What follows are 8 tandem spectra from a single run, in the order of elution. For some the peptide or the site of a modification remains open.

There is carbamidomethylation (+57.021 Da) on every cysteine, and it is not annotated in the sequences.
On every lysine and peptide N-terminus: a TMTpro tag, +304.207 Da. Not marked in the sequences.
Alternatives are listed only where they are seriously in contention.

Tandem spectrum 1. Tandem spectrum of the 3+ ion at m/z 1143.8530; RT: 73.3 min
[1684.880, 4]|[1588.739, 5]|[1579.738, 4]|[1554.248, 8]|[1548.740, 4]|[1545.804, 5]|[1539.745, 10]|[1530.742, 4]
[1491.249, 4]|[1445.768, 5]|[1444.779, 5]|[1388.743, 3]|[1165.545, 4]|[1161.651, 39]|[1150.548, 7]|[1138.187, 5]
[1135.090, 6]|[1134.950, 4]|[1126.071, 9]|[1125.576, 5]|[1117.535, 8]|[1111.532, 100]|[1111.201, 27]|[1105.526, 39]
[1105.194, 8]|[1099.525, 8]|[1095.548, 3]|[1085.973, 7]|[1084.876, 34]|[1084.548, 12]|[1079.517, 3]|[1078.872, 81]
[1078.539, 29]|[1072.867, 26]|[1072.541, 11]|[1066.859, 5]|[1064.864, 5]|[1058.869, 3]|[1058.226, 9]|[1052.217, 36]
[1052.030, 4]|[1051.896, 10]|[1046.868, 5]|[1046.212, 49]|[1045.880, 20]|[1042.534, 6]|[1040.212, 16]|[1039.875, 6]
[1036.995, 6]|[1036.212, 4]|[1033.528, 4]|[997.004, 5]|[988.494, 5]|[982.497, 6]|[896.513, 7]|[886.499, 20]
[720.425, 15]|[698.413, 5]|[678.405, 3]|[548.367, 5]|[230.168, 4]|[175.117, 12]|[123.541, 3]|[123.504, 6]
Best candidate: SATRPS[Phospho]PS[Phospho]PERSS[Phospho]TGPEPPAPTPLLAER 0.45; or SATRPS[Phospho]PS[Phospho]PERS[Phospho]STGPEPPAPTPLLAER 0.35
Localization is not certain.
Assignments, assuming the first: 175.117 (y1), 698.413 (y6), 720.425 (b4), 886.499 (b6-H3PO4), 896.513 (y8), 1042.534 (y20-H3PO4^2), 1085.973 (b17-H3PO4^2), 1111.201 (prec-H3PO4^3), 1111.532 (prec-H3PO4^3 iso1), 1134.950 (b17^2), 1138.187 (prec-NH3^3), 1150.548 (b8-H3PO4), 1161.651 (y11), 1545.804 (y15)

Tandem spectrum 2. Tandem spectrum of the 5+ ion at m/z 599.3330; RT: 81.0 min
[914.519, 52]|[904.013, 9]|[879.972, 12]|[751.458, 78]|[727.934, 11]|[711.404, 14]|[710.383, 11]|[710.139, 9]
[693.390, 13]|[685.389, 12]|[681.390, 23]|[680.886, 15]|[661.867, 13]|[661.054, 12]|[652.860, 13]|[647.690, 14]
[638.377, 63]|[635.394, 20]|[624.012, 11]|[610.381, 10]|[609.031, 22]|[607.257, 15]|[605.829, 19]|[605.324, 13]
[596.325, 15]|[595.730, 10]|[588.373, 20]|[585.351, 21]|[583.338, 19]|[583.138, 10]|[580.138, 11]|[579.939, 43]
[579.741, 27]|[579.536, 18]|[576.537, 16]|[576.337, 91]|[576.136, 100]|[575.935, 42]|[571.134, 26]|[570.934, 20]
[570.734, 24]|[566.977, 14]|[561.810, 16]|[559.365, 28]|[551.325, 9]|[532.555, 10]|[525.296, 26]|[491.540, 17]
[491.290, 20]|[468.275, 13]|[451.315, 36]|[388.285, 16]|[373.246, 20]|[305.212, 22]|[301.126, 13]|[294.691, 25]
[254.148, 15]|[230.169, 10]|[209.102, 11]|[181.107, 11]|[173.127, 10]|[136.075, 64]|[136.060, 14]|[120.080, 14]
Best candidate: YGLIYHASLVGQTS[Phospho]PKHK at M+1 0.85; or YGLIYHASLVGQT[Phospho]SPKHK at M+1 0.10
Localization is not certain.
Assignments, assuming the first: 136.075 (imm Y), 181.107 (int. HA-CO), 209.102 (int. HA), 294.691 (y2^2), 301.126 (int. YH), 305.212 (whole tag), 373.246 (y4^3), 451.315 (y1), 468.275 (b1), 525.296 (b2), 559.365 (y4^2), 561.810 (b7^2), 579.536 (prec-H3PO4^5), 579.741 (prec-H3PO4^5 iso1), 579.939 (prec-H3PO4^5 iso2), 580.138 (prec-H3PO4^5 iso3), 588.373 (y2), 595.730 (prec-NH3^5), 596.325 (b8-H2O^2), 605.324 (b8^2), 605.829 (b8^2 iso1), 610.381 (a3), 624.012 (y11^3), 638.377 (b3), 647.690 (y12^3), 652.860 (b9-H2O^2), 661.867 (b9^2), 693.390 (y6^2), 711.404 (b10^2), 751.458 (b4), 914.519 (b5)

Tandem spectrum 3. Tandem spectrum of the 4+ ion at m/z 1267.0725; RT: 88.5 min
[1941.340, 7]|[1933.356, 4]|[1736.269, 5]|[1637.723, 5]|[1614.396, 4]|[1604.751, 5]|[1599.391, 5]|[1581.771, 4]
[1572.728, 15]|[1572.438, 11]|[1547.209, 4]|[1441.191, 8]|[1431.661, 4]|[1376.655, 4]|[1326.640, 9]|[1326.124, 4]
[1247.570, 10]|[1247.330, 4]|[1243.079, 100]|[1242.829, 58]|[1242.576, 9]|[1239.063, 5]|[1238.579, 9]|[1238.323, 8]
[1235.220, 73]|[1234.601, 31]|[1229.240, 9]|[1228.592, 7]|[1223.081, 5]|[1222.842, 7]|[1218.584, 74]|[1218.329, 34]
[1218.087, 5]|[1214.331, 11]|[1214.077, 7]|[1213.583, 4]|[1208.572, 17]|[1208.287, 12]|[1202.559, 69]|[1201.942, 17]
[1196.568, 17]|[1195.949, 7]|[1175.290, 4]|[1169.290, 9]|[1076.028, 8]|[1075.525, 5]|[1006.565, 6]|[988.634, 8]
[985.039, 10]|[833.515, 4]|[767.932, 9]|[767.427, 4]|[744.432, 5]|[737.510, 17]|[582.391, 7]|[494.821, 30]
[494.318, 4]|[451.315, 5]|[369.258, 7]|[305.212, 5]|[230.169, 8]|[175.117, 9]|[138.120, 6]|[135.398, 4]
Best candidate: KPAT[Phospho]PAEDDEDDDIDLFGS[Phospho]DNEEEDKEAAQLREER at M+1 0.55
Assignments: 175.117 (y1), 305.212 (whole tag), 369.258 (b1^2), 494.821 (b4-H3PO4^2), 737.510 (b1), 767.427 (y10^2), 767.932 (y10^2 iso1), 988.634 (b4-H3PO4), 1075.525 (y15^2), 1076.028 (y15^2 iso1), 1326.124 (y20-H3PO4^2), 1933.356 (b26-H3PO4^2)

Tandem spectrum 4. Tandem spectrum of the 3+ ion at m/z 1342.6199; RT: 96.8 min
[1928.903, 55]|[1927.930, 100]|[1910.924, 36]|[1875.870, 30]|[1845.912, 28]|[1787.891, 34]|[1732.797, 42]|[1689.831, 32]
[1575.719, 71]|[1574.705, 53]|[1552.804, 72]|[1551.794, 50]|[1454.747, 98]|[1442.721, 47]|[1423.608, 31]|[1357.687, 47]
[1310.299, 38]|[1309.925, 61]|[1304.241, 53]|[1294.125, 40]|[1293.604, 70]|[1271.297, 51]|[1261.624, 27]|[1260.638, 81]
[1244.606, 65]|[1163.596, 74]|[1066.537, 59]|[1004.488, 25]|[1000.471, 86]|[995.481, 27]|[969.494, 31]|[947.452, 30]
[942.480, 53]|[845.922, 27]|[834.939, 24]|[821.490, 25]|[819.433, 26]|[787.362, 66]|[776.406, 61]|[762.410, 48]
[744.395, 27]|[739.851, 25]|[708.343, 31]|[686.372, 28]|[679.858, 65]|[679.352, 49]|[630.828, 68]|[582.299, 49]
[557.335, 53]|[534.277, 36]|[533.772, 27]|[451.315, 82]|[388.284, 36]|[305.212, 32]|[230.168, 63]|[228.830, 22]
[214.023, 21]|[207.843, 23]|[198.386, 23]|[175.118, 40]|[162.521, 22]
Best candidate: T[Phospho]LGSQSFNTSDSAMLTPPSS[Phospho]PPPPPPPGEEPATLR at M+1 0.40; or TLGSQS[Phospho]FNTSDSAMLTPPSS[Phospho]PPPPPPPGEEPATLR at M+1 0.15; or T[Phospho]LGSQSFNTSDSAMLTPPS[Phospho]SPPPPPPPGEEPATLR at M+1 0.10; or TLGS[Phospho]QSFNTSDSAMLTPPSS[Phospho]PPPPPPPGEEPATLR at M+1 0.05
Localization is not certain.
Assignments, assuming the first: 175.118 (y1), 305.212 (whole tag), 533.772 (y10^2), 534.277 (y10^2 iso1), 557.335 (y5), 582.299 (y11^2), 630.828 (y12^2), 679.352 (y13^2), 679.858 (y13^2 iso1), 686.372 (y6), 776.406 (y15^2), 969.494 (y9), 1000.471 (y19^2), 1066.537 (y10), 1163.596 (y11), 1260.638 (y12), 1357.687 (y13), 1454.747 (y14), 1551.794 (y15), 1552.804 (y15 iso1), 1927.930 (b16-H3PO4)

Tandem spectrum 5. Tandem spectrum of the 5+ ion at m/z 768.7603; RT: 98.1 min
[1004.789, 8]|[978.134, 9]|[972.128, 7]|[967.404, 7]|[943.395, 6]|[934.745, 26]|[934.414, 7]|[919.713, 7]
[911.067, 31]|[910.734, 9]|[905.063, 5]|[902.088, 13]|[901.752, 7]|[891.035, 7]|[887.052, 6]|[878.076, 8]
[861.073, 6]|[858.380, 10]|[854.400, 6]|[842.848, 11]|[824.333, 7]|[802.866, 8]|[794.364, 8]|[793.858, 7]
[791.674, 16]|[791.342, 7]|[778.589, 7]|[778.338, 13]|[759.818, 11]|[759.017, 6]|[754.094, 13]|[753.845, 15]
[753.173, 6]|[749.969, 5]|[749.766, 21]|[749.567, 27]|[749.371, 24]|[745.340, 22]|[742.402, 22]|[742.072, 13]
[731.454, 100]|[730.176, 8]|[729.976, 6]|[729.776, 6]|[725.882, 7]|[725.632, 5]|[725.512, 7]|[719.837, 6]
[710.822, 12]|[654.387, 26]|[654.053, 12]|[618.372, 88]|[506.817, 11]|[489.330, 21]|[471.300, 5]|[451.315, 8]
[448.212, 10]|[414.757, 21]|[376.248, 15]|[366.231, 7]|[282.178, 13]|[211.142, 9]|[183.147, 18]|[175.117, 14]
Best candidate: ALELPLAASSIPRPRT[Phospho]PS[Phospho]PESHRS[Phospho]PAEGSER 0.30; or ALELPLAAS[Phospho]SIPRPRTPS[Phospho]PESHRS[Phospho]PAEGSER 0.15; or ALELPLAASS[Phospho]IPRPRTPS[Phospho]PESHRS[Phospho]PAEGSER 0.10; or ALELPLAASSIPRPRT[Phospho]PS[Phospho]PES[Phospho]HRSPAEGSER 0.05
Localization is not certain.
Assignments, assuming the first: 175.117 (y1), 282.178 (int. PLA), 376.248 (b1), 448.212 (y4), 489.330 (b2), 618.372 (b3), 710.822 (y13-H3PO4^2), 731.454 (b4), 745.340 (y7), 759.818 (y13^2), 842.848 (y15-H3PO4^2), 919.713 (y23^3), 943.395 (y24^3)

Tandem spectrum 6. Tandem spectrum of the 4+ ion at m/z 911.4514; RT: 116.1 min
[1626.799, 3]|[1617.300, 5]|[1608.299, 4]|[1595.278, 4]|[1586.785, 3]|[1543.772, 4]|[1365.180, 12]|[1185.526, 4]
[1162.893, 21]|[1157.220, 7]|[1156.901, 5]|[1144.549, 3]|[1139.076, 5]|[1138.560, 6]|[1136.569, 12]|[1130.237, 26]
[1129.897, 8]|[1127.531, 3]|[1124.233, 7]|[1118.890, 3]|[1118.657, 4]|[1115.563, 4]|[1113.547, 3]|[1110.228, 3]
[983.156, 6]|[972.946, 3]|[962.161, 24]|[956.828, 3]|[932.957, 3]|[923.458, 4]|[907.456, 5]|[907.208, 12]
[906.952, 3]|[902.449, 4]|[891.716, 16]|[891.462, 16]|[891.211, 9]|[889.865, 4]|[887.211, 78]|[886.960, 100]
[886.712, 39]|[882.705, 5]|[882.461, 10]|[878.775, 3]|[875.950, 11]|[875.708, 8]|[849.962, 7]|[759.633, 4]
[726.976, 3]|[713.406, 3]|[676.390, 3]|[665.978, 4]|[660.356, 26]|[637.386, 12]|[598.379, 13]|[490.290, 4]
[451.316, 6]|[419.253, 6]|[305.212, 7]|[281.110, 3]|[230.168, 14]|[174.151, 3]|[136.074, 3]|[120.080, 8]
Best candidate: NATS[Phospho]PQVQRPSFMDYFDKQDFK at M+1 0.75; or NAT[Phospho]SPQVQRPSFMDYFDKQDFK at M+1 0.10
Localization is not certain.
Assignments, assuming the first: 120.080 (imm F), 136.074 (imm Y), 305.212 (whole tag), 419.253 (b1), 451.316 (y1), 490.290 (b2), 598.379 (y2), 637.386 (y5^2), 660.356 (b4-H3PO4), 676.390 (int. DKQ), 713.406 (y3), 849.962 (y8^2), 886.712 (prec-H3PO4^4), 886.960 (prec-H3PO4^4 iso1), 887.211 (prec-H3PO4^4 iso2), 906.952 (prec-NH3^4), 907.208 (prec-NH3^4 iso1), 907.456 (prec-NH3^4 iso2), 923.458 (b14-H3PO4^2), 962.161 (y18^3), 1138.560 (y13^2)

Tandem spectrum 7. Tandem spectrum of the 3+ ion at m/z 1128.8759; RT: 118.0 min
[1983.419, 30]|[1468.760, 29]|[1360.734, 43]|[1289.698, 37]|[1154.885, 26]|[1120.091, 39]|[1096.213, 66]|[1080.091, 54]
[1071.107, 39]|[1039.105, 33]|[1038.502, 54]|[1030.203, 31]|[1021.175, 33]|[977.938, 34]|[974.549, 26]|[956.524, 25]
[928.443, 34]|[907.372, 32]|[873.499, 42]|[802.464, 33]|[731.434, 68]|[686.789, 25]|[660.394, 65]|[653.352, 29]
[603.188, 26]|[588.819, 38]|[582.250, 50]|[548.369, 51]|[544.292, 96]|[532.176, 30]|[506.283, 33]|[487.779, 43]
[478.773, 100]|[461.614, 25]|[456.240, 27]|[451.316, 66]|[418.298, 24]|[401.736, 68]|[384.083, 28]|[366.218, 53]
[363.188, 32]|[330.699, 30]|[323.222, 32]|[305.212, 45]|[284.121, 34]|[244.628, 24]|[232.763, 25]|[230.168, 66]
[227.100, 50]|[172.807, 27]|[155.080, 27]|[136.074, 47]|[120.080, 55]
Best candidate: AAAAAAAATMALAAPSS[Phospho]PTPESPTM[Oxidation]LT[Phospho]K at M+1 0.20; or AAAAAAAATMALAAPSS[Phospho]PTPES[Phospho]PTM[Oxidation]LTK at M+1 0.15; or AAAAAAAATMALAAPSSPT[Phospho]PESPTM[Oxidation]LT[Phospho]K at M+1 0.10; or AAAAAAAATMALAAPSSPTPES[Phospho]PTM[Oxidation]LT[Phospho]K at M+1 0.10
Localization is not certain.
Assignments, assuming the first: 305.212 (whole tag), 451.316 (y1), 653.352 (y9-H3PO4^2), 660.394 (b5), 731.434 (b6), 802.464 (b7), 873.499 (b8), 956.524 (b9-H2O), 974.549 (b9), 1289.698 (b12), 1360.734 (b13)

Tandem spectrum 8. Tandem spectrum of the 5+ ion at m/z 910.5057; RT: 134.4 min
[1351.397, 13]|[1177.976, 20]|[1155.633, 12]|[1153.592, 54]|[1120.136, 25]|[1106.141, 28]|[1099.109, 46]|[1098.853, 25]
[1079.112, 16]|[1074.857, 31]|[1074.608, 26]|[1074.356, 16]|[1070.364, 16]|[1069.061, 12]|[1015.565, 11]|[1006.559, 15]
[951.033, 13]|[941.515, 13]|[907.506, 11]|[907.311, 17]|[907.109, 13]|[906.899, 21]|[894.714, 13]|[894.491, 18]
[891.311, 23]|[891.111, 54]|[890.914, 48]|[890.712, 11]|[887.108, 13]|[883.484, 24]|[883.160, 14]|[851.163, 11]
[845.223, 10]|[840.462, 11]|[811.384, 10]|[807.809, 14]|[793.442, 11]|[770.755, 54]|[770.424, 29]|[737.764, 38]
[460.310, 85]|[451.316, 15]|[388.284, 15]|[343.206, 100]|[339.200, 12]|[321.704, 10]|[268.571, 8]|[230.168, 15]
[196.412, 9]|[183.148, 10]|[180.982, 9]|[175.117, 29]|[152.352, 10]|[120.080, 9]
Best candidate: KLS[Phospho]PTKEAFGEQPLQLTTKPDLLAWDPAR at M+1 0.85
Assignments: 120.080 (imm F), 175.117 (y1), 339.200 (int. QPL), 343.206 (y3), 460.310 (b3-H3PO4^2), 770.424 (b12^3), 770.755 (b12^3 iso1), 793.442 (y11^2), 840.462 (b14^3), 883.160 (b15^3), 890.712 (prec-H3PO4^5), 890.914 (prec-H3PO4^5 iso1), 891.111 (prec-H3PO4^5 iso2), 891.311 (prec-H3PO4^5 iso3), 894.491 (y13^2), 906.899 (prec-NH3^5), 941.515 (y8), 951.033 (y14^2), 1006.559 (y15-NH3^2), 1106.141 (b12-H3PO4^2), 1120.136 (y17^2), 1153.592 (y10)

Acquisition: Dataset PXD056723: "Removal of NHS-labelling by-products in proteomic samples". Organisms in this study: Homo sapiens and Bos taurus. The study develops a post-labelling treatment to reverse over-labelling of serine, threonine and tyrosine residues by NHS-ester isobaric (TMT) reagents, aiming to improve identification and quantitation. A BSA/casein digest was treated with methanol, ammonium hydroxide, hydroxylamine or methylamine, and TMTpro-labelled Expi293 human cell peptides were quenched with Tris, hydroxylamine or methylamine, then pooled and phospho-enriched to test compatibility with phosphopeptides. The sample: strain: Expi293; material: cell line tryptic peptides; treatment: pooled quench conditions; extract: phosphopeptide enriched (Zr IMAC); pooled channels: Tris, hydroxylamine, methylamine quench. The peptides result from digestion with trypsin. Recorded with HCD fragmentation (instrument: Orbitrap Ascend).